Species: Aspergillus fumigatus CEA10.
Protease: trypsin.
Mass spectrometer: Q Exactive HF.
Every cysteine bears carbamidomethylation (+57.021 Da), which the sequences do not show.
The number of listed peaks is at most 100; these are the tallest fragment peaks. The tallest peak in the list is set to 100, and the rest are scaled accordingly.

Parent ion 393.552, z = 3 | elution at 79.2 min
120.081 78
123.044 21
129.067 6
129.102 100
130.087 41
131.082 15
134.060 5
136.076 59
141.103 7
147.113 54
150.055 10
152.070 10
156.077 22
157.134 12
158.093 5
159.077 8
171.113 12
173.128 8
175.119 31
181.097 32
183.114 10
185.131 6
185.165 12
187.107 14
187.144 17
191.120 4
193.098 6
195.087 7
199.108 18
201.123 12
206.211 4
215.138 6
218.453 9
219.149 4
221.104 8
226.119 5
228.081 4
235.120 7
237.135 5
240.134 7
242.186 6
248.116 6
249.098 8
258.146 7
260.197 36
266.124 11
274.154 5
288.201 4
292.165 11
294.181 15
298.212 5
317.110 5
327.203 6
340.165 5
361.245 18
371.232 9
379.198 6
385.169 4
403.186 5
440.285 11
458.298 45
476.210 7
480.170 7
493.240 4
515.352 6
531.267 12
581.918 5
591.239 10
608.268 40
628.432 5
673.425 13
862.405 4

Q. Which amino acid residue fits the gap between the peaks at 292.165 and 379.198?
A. Gap of 87.033 observed, consistent with residue mass 87.032 for serine (S).

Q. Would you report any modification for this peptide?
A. None.

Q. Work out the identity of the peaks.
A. {"y1 +K": 147.113, "y2 +L": 260.197, "y3 +T": 361.245, "y4 +P": 458.298, "b2 +KY": 292.165, "b3 +S": 379.198, "b4 +N": 493.240, "b5 +D": 608.268, "y1-H2O": 129.102, "y1-NH3": 130.087, "y2-H2O": 242.186, "y4-H2O": 440.285, "b2-H2O": 274.154, "b3-H2O++": 181.097, "b4-NH3": 476.210, "b5-NH3": 591.239, "internal SND": 317.110, "internal YSND": 480.170, "Y immonium": 136.076}

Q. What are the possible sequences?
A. KYSNDLPTLK
Assignment confidence: almost certain, 99%

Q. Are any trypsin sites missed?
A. The count is 1, after K1.

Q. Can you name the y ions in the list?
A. y1, y2, y3 and y4.

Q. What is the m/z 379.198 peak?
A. m/z 379.198 is identified as b3, representing the first 3 residues (KYS), charge 1+.